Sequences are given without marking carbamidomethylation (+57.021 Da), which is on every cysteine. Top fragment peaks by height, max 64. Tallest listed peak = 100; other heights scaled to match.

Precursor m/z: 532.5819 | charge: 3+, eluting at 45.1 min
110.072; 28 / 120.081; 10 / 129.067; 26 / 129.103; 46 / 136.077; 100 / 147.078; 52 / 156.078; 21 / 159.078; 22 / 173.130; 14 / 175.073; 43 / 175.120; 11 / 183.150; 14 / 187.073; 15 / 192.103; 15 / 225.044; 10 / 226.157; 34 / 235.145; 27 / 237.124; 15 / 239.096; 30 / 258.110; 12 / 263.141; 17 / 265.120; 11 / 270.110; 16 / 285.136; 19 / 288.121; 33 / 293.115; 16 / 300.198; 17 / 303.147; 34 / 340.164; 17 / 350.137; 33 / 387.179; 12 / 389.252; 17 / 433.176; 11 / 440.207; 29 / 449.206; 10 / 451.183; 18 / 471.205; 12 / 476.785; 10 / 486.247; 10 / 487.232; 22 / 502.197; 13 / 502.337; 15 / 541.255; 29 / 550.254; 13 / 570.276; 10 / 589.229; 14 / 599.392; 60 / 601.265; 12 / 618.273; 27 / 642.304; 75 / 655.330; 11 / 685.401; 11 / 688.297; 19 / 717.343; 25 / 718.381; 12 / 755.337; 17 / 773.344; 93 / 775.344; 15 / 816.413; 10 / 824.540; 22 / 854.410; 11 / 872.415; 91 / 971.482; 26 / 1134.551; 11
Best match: SSTGEYVVMTTHFH
How sure: confident
Next best: none close
Modified residues: none
Intensity explained: 64%
Annotation: immonium H at 110.072; immonium F at 120.081; immonium Y at 136.077; a2 at 147.078; y1 at 156.078; int TG at 159.078; b2 at 175.073; int GE at 187.073; int YV-CO at 235.145; b3-H2O at 258.110; int YV at 263.141; int EY-CO at 265.120; int TGE-H2O at 270.110; y2-H2O at 285.136; int TGE at 288.121; int EY at 293.115; y2 at 303.147; int TTH at 340.164; int GEY at 350.137; y6^2 at 387.179; y3 at 440.207; int GEYV at 449.206; int TGEY at 451.183; int MTTH at 471.205; y8^2 at 486.247; int TTHF at 487.232; y4 at 541.255; y5 at 642.304; y6-H2O at 755.337; y6 at 773.344; y7-H2O at 854.410; y7 at 872.415; y8 at 971.482; y9 at 1134.551

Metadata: Source species: Homo sapiens. Fragmentation was carried out by HCD.